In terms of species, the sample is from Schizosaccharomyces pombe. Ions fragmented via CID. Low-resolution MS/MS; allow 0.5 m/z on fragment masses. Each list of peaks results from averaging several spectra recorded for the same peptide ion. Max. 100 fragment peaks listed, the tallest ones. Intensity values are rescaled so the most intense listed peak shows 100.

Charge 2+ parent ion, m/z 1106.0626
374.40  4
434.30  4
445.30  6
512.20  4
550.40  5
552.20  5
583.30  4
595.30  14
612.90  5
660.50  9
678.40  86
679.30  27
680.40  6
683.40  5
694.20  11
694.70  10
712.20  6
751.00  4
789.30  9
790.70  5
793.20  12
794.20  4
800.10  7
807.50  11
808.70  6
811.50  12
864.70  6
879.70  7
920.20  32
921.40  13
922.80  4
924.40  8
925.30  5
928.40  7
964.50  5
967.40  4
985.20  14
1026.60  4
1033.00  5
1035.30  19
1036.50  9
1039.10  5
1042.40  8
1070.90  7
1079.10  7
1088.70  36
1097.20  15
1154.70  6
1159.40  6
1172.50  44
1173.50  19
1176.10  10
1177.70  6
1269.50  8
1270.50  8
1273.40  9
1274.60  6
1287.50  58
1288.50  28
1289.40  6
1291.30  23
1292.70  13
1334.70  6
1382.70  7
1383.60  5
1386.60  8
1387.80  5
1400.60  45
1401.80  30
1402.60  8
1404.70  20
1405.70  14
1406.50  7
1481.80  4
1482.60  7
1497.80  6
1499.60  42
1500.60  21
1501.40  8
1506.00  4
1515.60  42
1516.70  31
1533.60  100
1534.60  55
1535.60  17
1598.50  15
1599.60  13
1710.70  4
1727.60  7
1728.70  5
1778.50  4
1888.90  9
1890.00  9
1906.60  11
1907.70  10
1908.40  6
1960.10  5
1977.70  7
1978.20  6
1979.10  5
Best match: ELLQEVVIDHDLEPFEASK
Estimated confidence: 0.99
Formula: C99H155N23O34
Backbone bonds with an ion: 14 of 18
From protein: Fatty acid synthase subunit alpha (fas2, Q10289)
Protein's organism: Schizosaccharomyces pombe
Assigned peaks:
1533.60: b_13
678.40: y_6
1287.50: y_11
1534.60: b_13 13C
1400.60: y_12
1172.50: y_10
1499.60: y_13
1515.60: b_13-18
920.20: y_8
1516.70: b_13-18 13C
1288.50: y_11 13C
679.30: y_6 13C
1291.30: b_11
1500.60: y_13 13C
1404.70: b_12
1173.50: y_10 13C
1035.30: y_9
1598.50: y_14
1097.20: p-18^2
595.30: b_5-18
985.20: y_17^2
1405.70: b_12 13C
1599.60: y_14 13C
811.50: b_7
793.20: b_7-18
694.20: b_6-18
1906.60: b_16
1907.70: b_16 13C
1888.90: b_16-18
1890.00: b_16-18 13C
1036.50: y_9 13C
1273.40: b_11-18
789.30: y_7-18
924.40: b_8
1269.50: y_11-18
1386.60: b_12-18
1977.70: b_17
1727.60: y_15
928.40: y_16^2
1482.60: y_13-17
712.20: b_6
1159.40: b_10-17
1728.70: y_15 13C
925.30: b_8 13C
1710.70: y_15-17